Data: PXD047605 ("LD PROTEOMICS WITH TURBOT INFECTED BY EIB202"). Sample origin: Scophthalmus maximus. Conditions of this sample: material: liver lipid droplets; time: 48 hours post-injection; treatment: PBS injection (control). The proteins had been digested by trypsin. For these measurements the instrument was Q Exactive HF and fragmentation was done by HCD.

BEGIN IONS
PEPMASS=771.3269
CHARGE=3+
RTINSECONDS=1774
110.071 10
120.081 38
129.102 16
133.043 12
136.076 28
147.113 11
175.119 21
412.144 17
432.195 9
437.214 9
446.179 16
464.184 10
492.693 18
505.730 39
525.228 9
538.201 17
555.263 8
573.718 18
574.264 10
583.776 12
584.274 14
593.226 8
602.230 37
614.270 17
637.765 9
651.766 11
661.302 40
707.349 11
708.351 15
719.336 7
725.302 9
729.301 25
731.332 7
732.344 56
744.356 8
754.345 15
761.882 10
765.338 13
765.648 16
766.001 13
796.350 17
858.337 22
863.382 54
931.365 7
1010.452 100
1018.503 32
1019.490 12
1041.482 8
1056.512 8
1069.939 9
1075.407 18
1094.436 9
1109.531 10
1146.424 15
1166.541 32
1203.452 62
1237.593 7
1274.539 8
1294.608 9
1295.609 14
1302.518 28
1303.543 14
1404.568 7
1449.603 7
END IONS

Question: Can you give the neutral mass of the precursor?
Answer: The neutral mass is 2310.959 Da, from (m/z − 1.00728) × 3.

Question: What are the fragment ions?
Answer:
175.119  y1
437.214  y3
661.302  y5
732.344  y6
863.382  y7
432.195  y7++
1010.452  y8
505.730  y8++
1109.531  y9
555.263  y9++
1166.541  y10
583.776  y10++
1237.593  y11
1294.608  y12
446.179  b3
614.270  b5
729.301  b6
858.337  b7
1075.407  b9
538.201  b9++
1146.424  b10
573.718  b10++
1203.452  b11
602.230  b11++
1302.518  b12
651.766  b12++
1449.603  b13
725.302  b13++
1069.939  y19-NH3++
525.228  b4-H2O
593.226  b11-H2O++
765.648  prec-NH3+++
110.071  imm. H
120.081  imm. F
133.043  imm. C(cam)
584.274  y10++ isotope
1295.609  y12 isotope

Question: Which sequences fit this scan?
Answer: REC[+57.0215]PADEC[+57.0215]GAGVFMASHFDR
Est. probability: 0.99

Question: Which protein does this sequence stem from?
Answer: Ubiquitin-ribosomal protein eS31 fusion protein (F2P81_020624, A0A6A4S0H8), residues 143 to 162 (shared; other genes: 1).

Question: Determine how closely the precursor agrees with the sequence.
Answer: The calculated value is m/z 771.3262, and the resulting error is +0.9 ppm.

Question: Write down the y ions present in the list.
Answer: y1, y3, y5, y6, y7, y8, y9, y10, y11 and y12.

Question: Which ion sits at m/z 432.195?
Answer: m/z 432.195 is due to y7++, that is, the last 7 residues (MASHFDR), charge 2+.